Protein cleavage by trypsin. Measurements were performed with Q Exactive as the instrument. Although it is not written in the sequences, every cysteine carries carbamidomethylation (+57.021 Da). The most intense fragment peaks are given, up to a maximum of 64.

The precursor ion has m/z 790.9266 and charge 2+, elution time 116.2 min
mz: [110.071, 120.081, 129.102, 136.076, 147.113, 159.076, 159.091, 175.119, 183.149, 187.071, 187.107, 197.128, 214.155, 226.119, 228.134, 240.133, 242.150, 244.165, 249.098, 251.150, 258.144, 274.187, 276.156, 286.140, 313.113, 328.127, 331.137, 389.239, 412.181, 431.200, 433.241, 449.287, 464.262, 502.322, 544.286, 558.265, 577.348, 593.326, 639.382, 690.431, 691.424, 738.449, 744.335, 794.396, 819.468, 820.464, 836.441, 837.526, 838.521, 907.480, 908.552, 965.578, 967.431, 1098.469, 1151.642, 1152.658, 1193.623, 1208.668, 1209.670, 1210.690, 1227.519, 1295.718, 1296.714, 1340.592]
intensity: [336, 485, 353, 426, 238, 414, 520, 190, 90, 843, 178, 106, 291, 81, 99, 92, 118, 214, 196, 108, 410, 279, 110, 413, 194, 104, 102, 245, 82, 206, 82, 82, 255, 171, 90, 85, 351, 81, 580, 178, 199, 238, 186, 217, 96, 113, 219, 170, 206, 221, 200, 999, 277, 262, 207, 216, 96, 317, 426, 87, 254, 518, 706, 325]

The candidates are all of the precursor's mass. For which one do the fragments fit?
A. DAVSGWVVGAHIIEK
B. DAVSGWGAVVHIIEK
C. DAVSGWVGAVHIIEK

Which one? B, DAVSGWGAVVHIIEK.

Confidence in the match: 0.99
Annotation: y1 (147.113), y2 (276.156), y3 (389.239), y4 (502.322), y5 (639.382), y6 (738.449), y7 (837.526), y8 (908.552), y9 (965.578), y10 (1151.642), y11 (1208.668), y12 (1295.718), b2 (187.071), b3 (286.140), b8 (744.335), y1-H2O (129.102), b5-H2O (412.181), a2 (159.076), a3 (258.144), internal VS (187.107), internal GAV (228.134), internal HI (251.150), internal SGW (331.137), internal VVHI (449.287), H immonium (110.071), W immonium (159.091), y11 M+1 (1209.670), y12 M+1 (1296.714)